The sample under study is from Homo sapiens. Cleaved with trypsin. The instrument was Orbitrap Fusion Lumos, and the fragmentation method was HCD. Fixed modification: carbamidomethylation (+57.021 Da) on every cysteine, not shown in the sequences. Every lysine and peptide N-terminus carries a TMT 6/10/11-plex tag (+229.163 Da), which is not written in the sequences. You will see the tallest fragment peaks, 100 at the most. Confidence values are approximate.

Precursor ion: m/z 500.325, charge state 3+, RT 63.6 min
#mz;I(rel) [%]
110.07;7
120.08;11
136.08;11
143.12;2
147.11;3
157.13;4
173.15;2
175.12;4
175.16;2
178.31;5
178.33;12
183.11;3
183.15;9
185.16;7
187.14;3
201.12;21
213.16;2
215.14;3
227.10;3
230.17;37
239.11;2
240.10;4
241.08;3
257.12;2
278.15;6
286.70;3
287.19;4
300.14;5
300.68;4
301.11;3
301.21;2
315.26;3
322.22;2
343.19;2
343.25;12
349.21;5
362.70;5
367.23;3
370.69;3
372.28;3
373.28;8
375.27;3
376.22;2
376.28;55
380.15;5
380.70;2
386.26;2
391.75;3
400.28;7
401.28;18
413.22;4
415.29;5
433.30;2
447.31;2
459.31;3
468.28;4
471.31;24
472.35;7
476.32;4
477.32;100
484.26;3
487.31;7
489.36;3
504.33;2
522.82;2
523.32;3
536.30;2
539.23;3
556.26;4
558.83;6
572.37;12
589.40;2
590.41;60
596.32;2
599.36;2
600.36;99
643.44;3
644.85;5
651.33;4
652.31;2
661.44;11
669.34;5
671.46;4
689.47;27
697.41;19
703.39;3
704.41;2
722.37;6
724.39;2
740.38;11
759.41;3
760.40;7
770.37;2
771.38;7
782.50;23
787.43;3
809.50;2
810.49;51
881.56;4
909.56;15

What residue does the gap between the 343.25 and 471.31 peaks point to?
The difference is 128.06, which corresponds to glutamine (Q), residue mass 128.06.

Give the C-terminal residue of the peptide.
Lysine, symbol K.

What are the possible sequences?
LQEPIVLTK
How sure: 99%

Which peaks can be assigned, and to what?
mz,ion
185.16,IV-CO internal
187.14,LT-CO internal
213.16,IV internal
215.14,LT internal
227.10,EP internal
230.17,tag ion
286.70,y3-H2O^2
287.19,y3-NH3^2
315.26,a1
343.25,b1
376.28,y1
459.31,y2-H2O
471.31,b2
477.32,y2
590.41,y3
600.36,b3
671.46,y4-H2O
689.47,y4
697.41,b4
782.50,a5
810.49,b5
881.56,a6
909.56,b6

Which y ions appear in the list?
y1, y2, y3 and y4.

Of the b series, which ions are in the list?
b1, b2, b3, b4, b5 and b6.

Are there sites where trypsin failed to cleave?
No missed cleavages.

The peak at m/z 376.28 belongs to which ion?
The peak at m/z 376.28 is y1: the last residue (K), charge 1+.